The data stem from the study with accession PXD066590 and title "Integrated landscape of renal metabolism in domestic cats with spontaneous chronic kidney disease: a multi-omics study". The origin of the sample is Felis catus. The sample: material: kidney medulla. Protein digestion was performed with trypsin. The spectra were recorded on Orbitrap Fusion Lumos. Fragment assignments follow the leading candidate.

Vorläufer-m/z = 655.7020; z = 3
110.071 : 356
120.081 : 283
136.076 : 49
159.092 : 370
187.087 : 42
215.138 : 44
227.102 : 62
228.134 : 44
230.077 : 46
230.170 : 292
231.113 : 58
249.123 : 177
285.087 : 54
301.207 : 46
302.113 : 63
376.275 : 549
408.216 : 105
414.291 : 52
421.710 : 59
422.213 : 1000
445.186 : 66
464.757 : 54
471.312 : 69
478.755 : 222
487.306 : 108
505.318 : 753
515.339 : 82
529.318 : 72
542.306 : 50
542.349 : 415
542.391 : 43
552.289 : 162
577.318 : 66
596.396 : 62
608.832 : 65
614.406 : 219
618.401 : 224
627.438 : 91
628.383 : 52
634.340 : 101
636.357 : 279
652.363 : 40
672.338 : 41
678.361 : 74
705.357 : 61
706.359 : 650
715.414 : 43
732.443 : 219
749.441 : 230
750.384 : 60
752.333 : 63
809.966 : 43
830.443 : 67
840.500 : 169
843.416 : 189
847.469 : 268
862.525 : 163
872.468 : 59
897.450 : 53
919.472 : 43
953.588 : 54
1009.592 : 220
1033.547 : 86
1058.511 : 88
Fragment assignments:
422.21 b5++
505.32 y2
706.36 b4
376.28 y1
110.07 H immonium
230.17 cleaved tag
120.08 F immonium
636.36 y3
749.44 y4
478.76 b6++
1009.59 y6
843.42 b5
862.53 y5
552.29 b7++
487.31 y2-H2O
678.36 a4
577.32 b3
608.83 b8++
Call: [+229.1629]-EFAEHIFLLMEK[+229.1629]
Posterior probability: 99%
Modified residues: a TMT 6/10/11-plex tag on the N-terminus and a TMT 6/10/11-plex tag on K12 | Chemical formula: C87[13C]8H147N17[15N]2O23S | Error: -0.3 ppm | Backbone bonds with an ion: 9 of 11 | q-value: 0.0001 | Protein: N-acylneuraminate cytidylyltransferase (CMAS, A0ABI7YXC5) | Residues whose order the peaks leave open: E1-A3